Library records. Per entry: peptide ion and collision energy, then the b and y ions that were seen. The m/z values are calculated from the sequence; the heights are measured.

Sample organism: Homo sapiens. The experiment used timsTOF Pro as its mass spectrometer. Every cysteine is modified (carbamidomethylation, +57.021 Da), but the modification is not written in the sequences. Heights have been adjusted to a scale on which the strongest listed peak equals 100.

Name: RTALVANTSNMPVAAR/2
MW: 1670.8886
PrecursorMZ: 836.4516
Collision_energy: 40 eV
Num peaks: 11
246.156 12 y2
317.193 28 y3
442.277 85 b4
513.314 38 y5
541.346 100 b5
612.383 48 b6
726.426 50 b7
758.398 52 y7
827.473 48 b8
845.430 13 y8
914.505 78 b9

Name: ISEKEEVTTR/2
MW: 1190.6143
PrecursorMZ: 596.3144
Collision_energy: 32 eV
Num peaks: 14
276.167 24 y2
330.166 21 b3
377.214 27 y3
458.261 10 b4
476.283 45 y4
587.304 37 b5
605.325 34 y5
716.346 17 b6
734.368 100 y6
815.415 24 b7
862.463 37 y7
916.462 9 b8
991.505 22 y8
1078.537 16 y9

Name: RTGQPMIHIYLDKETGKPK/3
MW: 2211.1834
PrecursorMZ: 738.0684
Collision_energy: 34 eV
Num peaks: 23
244.166 100 y2
336.168 27 b6++
443.236 29 b4
461.240 62 b8++
517.782 53 b9++
530.330 36 y5
589.824 27 y10++
599.313 13 b10++
655.856 27 b11++
659.372 34 y6
671.329 78 b6
713.369 27 b12++
714.896 11 y12++
784.413 44 b7
787.467 29 y7
902.494 29 y8
920.972 11 b16++
921.472 11 b8
985.020 11 b17++
1015.578 47 y9
1034.556 16 b9
1178.642 12 y10
1291.726 42 y11

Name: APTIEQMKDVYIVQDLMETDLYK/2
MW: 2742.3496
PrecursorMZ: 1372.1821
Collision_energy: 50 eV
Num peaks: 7
383.229 37 b4
512.271 47 b5
768.377 100 y6
771.371 28 b7
1012.502 13 y8
1127.529 26 y9
1276.624 16 b11

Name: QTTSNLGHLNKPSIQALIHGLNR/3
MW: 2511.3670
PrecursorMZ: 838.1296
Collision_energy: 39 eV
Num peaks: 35
230.114 53 b2
402.246 16 y3
411.751 33 y7++
418.193 32 b4
459.267 57 y4
511.299 61 y9++
532.236 24 b5
596.326 100 y5
597.815 27 b11++
645.320 7 b6
646.341 60 b12++
659.883 58 y12++
709.410 19 y6
723.931 17 y13++
746.399 81 b14++
780.952 8 y14++
810.429 25 b15++
822.494 47 y7
837.494 70 y15++
839.401 26 b8
893.532 48 y8
902.489 41 b17++
906.024 25 y16++
934.534 19 y17++
952.485 36 b9
959.031 41 b18++
991.076 53 y18++
1021.590 26 y9
1027.561 24 b19++
1048.098 39 y19++
1091.614 54 y20++
1134.674 36 y10
1142.138 33 y21++
1194.623 8 b11
1318.759 8 y12